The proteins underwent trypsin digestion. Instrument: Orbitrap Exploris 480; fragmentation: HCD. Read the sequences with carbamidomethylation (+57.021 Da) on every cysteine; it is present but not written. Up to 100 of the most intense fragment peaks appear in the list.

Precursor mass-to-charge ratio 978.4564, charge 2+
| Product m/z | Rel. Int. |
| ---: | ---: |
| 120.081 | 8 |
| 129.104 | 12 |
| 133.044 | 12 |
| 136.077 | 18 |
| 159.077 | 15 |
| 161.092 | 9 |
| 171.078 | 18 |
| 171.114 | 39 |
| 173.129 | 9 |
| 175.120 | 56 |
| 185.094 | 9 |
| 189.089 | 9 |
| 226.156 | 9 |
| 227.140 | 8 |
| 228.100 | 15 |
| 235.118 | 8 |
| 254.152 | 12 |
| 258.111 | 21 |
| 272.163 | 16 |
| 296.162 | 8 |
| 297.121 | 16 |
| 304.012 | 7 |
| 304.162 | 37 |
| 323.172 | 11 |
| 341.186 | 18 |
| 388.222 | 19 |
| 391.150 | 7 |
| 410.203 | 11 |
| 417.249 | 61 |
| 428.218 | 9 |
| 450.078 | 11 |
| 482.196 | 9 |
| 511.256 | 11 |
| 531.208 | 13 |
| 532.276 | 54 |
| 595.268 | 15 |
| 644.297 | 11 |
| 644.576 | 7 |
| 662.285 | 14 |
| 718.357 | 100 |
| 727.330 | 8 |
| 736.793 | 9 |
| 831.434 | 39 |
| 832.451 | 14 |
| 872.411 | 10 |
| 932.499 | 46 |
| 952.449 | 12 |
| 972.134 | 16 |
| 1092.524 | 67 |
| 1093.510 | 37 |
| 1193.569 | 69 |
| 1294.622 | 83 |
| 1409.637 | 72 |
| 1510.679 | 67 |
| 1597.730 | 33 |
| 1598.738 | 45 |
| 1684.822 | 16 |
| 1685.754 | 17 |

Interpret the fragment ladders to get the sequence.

The 2+ precursor at m/z 978.4564 corresponds to a neutral mass of 1954.898 Da.

y series, read from the C-terminus, beginning at water plus a proton (19.018):
y1 175.120: +156.102 = R
y2 304.162: +129.042 = E
y3 417.249: +113.087 = L/I
y4 532.276: +115.027 = D
y5 718.357: +186.081 = W
y6 831.434: +113.077 = L/I
y7 932.499: +101.065 = T
y8 1092.524: +160.025 = C(+57.02)
y9 1193.569: +101.045 = T
y10 1294.622: +101.053 = T
y11 1409.637: +115.015 = D
y13 1597.730: +188.093 = a gap (could be S + T, in either order)
MH+ minus the last y ion: 358.18 = an unassigned stretch

b ladder as read from the N-terminus, with a proton (1.007) as the base:
b2 171.114: +170.107 = a gap (could be A + V, or G + L/I, in either order)
b3 272.163: +101.049 = T

The complement of y 1597.730 lies 87.02 from b 272.163: S

So far the sequence reads (170.107 Da)TS(188.093 Da)DTTCTLWDLER, with masses in place of the unread parts. Each L may be isoleucine.

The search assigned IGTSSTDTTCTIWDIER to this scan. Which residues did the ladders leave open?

- IG: calculated 170.106, observed 170.107
- ST: calculated 188.080, observed 188.093
Its calculated mass is 1954.894 Da, and the precursor gives 1954.898.

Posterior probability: 99%
Assignments: 133.044 = imm C(cam); 159.077 = int(GT); 161.092 = int(TS-CO); 171.078 = int(TS-H2O); 171.114 = b2; 175.120 = y1; 189.089 = int(TS); 254.152 = b3-H2O; 272.163 = b3; 304.162 = y2; 341.186 = b4-H2O; 391.150 = int(SSTD); 417.249 = y3; 428.218 = b5-H2O; 532.276 = y4; 644.297 = b7-H2O; 718.357 = y5; 831.434 = y6; 932.499 = y7; 1092.524 = y8; 1193.569 = y9; 1294.622 = y10; 1409.637 = y11; 1597.730 = y13; 1598.738 = y13 M+1